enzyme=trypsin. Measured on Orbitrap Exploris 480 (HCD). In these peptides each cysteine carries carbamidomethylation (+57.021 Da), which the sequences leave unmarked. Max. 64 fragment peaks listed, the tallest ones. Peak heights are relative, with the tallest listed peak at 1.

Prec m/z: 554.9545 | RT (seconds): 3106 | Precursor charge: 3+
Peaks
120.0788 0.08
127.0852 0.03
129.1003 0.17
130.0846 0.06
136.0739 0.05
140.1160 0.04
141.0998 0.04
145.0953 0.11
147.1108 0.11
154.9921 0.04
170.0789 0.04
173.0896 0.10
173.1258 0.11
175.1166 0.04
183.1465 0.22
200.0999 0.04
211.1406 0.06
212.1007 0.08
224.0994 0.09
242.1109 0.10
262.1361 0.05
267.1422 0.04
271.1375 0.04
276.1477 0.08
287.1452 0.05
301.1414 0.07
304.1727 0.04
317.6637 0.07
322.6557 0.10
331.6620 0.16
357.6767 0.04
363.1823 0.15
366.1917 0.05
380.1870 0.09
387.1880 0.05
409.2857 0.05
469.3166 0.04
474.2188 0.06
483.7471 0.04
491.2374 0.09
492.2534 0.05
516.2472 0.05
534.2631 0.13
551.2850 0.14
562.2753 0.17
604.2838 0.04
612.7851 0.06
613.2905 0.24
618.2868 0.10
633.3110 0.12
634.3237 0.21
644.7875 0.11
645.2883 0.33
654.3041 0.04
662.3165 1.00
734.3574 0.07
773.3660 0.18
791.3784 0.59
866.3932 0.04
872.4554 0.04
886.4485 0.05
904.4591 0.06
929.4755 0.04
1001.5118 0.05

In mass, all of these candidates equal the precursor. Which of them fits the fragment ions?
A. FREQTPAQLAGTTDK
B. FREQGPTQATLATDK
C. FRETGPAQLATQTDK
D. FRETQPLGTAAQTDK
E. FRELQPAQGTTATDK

It's D: FRETQPLGTAAQTDK. Matches among the b and y ions: 9 for A, 4 for B, 8 for C, 18 for D and 4 for E.

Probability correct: 0.99
Fragment assignments: imm F 120.08, y1-H2O 129.10, y1-NH3 130.08, y1 147.11, y3-H2O 2+ 173.09, int. PL-CO 183.15, int. AQ 200.10, int. PL 211.14, y2 262.14, int. AAQ 271.14, b2-NH3 287.15, b2 304.17, b5-H2O 2+ 322.66, b5 2+ 331.66, y3 363.18, b6 2+ 380.19, y8-H2O 2+ 387.19, y4 491.24, y10-H2O 2+ 492.25, b4-H2O 516.25, b4 534.26, b10 2+ 551.29, y5 562.28, y6 633.31, a5 634.32, b5-NH3 645.29, b5 662.32, y7 734.36, y8-H2O 773.37, y8 791.38, b7 872.46, y9-H2O 886.45, y9 904.46, b8 929.48, y10 1001.51